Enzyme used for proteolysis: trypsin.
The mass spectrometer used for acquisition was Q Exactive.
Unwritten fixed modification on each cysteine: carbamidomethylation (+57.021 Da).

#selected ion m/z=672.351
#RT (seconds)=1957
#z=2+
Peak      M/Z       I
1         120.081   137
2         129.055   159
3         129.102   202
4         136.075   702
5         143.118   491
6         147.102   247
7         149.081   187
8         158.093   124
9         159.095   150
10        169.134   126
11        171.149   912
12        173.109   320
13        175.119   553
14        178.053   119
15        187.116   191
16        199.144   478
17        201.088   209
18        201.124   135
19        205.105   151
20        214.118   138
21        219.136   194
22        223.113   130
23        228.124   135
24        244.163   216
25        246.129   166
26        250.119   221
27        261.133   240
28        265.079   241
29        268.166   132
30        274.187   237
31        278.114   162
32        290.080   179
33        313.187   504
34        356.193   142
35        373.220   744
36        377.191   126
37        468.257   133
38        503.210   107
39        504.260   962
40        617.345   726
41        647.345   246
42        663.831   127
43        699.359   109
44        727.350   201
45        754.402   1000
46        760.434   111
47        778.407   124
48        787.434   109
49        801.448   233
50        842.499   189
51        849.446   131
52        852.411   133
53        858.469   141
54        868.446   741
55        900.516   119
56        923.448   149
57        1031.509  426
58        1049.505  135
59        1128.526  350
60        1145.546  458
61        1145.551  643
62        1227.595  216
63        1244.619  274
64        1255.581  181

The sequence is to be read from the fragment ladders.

The neutral mass calculated from the precursor m/z 672.351 and charge 2+ is 1342.687 Da.

The y series goes from the C-terminus, and its starting value is water plus a proton (19.018):
y1 175.119: +156.101 = R
y3 373.220: +198.101 = possibly P + T (order not shown)
y4 504.260: +131.040 = M
y5 617.345: +113.085 = L/I
y6 754.402: +137.057 = H
y7 868.446: +114.044 = N
y8 1031.509: +163.063 = Y
y9 1145.551: +114.042 = N
y10 1244.619: +99.068 = V
Delta mass, final y ion to intact peptide (MH+): 99.08 = V

In the b series, reading runs from the N-terminus and begins at a proton (1.007):
b2 199.144: +198.137 = perhaps V + V
b3 313.187: +114.043 = N
b? 727.350: +414.163 = an unassigned stretch

Putting the steps together: VVNYNHLM{198.101}R. This is not a full sequence. L stands for leucine or isoleucine, which have the same mass.

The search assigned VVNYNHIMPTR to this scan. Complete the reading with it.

198.101: PT, 198.100 by calculation
Whole peptide: calculated 1342.682 Da, measured 1342.687.

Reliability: 0.99
Annotated peaks:
* 175.119 = y1
* 373.220 = y3
* 504.260 = y4
* 617.345 = y5
* 754.402 = y6
* 868.446 = y7
* 1031.509 = y8
* 1145.551 = y9
* 1244.619 = y10
* 199.144 = b2
* 313.187 = b3
* 727.350 = b6
* 158.093 = y1-NH3
* 356.193 = y3-NH3
* 1128.526 = y9-NH3
* 1227.595 = y10-NH3
* 171.149 = a2
* 699.359 = a6
* 663.831 = p-NH3^2+
* 214.118 = internal-VN
* 250.119 = internal-NY-CO
* 278.114 = internal-NY
* 136.075 = imm. Y